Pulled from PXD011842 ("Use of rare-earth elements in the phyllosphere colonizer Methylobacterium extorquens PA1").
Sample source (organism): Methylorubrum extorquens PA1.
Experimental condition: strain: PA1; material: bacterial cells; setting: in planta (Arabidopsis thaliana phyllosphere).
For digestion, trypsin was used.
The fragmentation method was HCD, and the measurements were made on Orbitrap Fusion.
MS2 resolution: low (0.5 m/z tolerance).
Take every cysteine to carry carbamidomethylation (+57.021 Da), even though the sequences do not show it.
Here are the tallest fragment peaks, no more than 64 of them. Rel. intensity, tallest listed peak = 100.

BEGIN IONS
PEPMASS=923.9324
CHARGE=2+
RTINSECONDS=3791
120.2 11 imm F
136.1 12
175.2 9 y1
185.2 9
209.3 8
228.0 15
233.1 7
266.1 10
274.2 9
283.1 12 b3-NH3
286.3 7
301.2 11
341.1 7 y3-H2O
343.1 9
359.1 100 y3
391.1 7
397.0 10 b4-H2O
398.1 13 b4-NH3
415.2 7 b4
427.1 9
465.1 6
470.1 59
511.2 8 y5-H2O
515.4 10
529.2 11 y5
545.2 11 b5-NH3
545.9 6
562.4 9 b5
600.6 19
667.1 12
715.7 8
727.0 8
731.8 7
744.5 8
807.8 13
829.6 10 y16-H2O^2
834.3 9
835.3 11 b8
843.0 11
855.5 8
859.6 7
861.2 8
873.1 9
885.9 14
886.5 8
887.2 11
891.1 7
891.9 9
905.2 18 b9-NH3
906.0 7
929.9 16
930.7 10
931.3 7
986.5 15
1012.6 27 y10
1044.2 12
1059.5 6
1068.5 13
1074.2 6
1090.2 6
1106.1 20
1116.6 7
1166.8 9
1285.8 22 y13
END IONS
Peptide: NGQDFGTDSPLDAGIPSR [fairly high, 90%]
Monoisotopic mass: 1845.8493 Da | Precursor neutral mass: 1845.850 Da | Order not shown by the fragments: N1-D4, G6-D8, S9-A13, G14-I15, P16-S17